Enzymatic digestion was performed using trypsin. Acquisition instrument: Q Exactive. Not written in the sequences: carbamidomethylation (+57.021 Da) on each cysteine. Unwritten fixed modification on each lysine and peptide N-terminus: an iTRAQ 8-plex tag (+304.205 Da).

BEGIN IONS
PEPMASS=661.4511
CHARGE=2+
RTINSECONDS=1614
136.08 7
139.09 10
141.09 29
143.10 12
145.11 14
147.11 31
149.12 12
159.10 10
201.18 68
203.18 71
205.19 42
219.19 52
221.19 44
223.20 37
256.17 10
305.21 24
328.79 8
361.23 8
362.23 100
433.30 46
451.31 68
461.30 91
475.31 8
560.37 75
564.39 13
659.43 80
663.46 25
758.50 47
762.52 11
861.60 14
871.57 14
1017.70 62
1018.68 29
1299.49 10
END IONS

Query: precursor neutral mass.
First m/z − 1.00728, then × 2: 1320.888 Da.

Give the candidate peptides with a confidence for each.
GVVVVIK
Estimated confidence: high, 99%

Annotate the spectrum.
y1 +K: 451.31
y2 +I: 564.39
y3 +V: 663.46
y4 +V: 762.52
y5 +V: 861.60
b1 +G: 362.23
b2 +V: 461.30
b3 +V: 560.37
b4 +V: 659.43
b5 +V: 758.50
b6 +I: 871.57
a2: 433.30
tag ion: 305.21

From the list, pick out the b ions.
b1, b2, b3, b4, b5 and b6.

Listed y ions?
y1, y2, y3, y4 and y5.

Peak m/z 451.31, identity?
Peak m/z 451.31 -> y1: the last residue (K), charge 1+.